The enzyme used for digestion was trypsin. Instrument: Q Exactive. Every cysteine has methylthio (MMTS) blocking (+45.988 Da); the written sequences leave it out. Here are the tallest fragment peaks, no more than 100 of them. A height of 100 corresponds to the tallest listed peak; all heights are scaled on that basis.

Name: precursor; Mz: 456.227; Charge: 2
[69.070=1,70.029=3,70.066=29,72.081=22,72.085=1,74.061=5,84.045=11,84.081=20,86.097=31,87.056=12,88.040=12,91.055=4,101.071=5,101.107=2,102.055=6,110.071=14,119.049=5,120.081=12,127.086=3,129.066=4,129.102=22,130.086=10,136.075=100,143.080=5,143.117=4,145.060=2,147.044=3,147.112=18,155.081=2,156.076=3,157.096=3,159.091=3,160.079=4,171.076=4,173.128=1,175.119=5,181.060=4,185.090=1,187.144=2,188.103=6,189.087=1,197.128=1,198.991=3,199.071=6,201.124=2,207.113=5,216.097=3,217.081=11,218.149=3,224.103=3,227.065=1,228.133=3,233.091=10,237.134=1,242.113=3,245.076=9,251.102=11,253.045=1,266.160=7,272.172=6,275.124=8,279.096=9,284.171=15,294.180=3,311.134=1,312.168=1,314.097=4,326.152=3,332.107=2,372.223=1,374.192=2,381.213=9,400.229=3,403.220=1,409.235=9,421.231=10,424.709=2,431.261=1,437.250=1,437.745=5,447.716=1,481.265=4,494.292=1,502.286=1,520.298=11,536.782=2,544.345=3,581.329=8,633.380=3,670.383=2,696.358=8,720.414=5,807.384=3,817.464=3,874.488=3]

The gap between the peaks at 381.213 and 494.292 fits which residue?
The distance between the peaks is 113.079, which fits the residue mass of leucine or isoleucine (L/I), 113.084.

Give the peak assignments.
Imm-T at 74.06, Imm-K-17 at 84.08, Imm-L/I at 86.10, a1 at 87.06, Imm-D at 88.04, Imm-K at 101.11, Imm-F at 120.08, y1-18 at 129.10, y1-17 at 130.09, y1 at 147.11, a2 at 188.10, b2-17 at 199.07, b2 at 216.10, y2 at 294.18, b3-17 at 314.10, y3 at 381.21, precursor-17^2 at 447.72, y4 at 494.29, y5 at 581.33, y6 at 696.36

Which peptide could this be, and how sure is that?
NTDSLSFK
ID confidence: 0.99
Other possibilities: n/a

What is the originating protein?
Chromatin-remodeling ATPase INO80 (INO80, P53115), residues 1161 to 1168.

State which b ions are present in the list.
b2.

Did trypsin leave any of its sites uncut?
Missed cleavages: none.

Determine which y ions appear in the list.
y1, y2, y3, y4, y5 and y6.